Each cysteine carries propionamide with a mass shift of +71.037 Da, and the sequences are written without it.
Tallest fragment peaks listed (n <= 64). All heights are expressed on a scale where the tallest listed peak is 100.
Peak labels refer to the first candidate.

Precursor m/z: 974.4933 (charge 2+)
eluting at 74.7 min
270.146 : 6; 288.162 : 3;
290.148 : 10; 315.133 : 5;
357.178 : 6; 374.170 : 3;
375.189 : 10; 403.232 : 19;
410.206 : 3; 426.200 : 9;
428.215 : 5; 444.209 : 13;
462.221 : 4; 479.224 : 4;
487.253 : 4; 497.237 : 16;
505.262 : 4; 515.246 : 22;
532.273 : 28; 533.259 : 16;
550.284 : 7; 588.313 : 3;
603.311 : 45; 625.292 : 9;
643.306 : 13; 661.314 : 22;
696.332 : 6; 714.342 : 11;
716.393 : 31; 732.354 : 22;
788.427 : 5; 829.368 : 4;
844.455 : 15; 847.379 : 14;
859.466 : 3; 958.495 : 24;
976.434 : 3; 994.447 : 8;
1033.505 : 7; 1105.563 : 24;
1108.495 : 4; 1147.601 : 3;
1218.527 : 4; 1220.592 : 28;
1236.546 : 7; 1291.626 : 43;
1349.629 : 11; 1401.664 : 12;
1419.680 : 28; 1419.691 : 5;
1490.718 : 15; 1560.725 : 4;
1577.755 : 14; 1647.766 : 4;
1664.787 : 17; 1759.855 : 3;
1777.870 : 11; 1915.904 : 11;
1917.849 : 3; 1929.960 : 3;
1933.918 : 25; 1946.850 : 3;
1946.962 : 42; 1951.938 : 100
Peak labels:
588.313	y_5
788.427	y_7
859.466	y_8
1033.505	y_9
Proposed sequence: GVESQGMLLCASIEGINR (prob. 0.60); or other (prob. 0.40)
Measured neutral mass: 1946.972 Da

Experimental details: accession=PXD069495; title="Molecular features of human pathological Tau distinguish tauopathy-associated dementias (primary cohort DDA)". Source species: Homo sapiens. Sample details: material: cerebral cortex; clinical group: chronic traumatic encephalopathy; extract: sarkosyl-insoluble fraction. Proteins were cut into peptides with trypsin. Measurements were performed with timsTOF Pro as the instrument.